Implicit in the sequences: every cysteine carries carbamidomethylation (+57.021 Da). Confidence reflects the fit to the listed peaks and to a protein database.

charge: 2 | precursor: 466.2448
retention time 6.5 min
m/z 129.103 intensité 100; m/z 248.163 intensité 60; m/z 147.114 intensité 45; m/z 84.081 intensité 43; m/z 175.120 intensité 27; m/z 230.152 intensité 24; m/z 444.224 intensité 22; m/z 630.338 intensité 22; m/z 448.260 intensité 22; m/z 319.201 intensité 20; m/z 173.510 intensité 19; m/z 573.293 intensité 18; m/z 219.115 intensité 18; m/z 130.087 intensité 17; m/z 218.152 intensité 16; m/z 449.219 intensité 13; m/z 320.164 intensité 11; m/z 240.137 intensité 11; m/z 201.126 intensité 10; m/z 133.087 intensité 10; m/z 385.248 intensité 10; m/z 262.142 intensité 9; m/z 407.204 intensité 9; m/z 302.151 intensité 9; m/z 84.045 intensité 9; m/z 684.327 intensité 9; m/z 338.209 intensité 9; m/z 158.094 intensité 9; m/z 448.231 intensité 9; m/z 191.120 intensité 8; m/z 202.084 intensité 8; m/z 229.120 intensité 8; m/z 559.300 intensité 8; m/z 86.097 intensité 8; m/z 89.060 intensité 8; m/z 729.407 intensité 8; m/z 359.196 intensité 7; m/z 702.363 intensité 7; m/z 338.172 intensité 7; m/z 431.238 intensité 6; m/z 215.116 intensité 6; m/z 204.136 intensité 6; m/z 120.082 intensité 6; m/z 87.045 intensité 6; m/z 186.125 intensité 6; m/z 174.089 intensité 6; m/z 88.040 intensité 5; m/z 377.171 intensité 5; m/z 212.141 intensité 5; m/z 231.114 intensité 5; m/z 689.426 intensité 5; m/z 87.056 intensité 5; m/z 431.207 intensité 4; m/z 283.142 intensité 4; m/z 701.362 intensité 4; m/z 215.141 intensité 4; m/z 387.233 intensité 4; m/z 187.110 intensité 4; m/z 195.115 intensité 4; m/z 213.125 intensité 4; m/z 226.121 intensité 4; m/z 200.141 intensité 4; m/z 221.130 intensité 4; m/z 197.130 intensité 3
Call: TKEPVDDK
Probability correct: 0.98
Mods: none
Theoretical neutral mass: 930.4658 Da
Precursor error: +9.9 ppm
Matched intensity: 39%
Cleavages seen: 5 of 7
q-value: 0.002
Protein match: Fatty acid synthase subunit alpha (FAS2, P19097)
Residues: 1080-1087
Measured neutral mass: 930.475 Da
Order not shown by the fragments: T1-K2, P4-V5
Fragment annotation:
84.05 immonium E-H2O
84.08 immonium K-NH3
88.04 immonium D
129.10 y1-H2O
130.09 y1-NH3
147.11 y1
212.14 b2-H2O
213.13 b2-NH3
230.15 b2
262.14 y2
359.20 b3
377.17 y3
407.20 y7-NH3 2+
573.29 y5
684.33 y6-H2O
Looks chimeric with: NSVAQQQR [z=2] - y1 175.12, b2 202.08, y3 431.24, y4 559.30, y5 630.34, y6 729.41

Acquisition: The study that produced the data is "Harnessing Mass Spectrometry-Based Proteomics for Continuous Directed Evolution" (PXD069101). The sample comes from Saccharomyces cerevisiae. Sample conditions: method: nano C18 LC, Orbitrap Fusion DDA, label-free. Proteins were proteolysed with trypsin. Peptide fragmentation: HCD.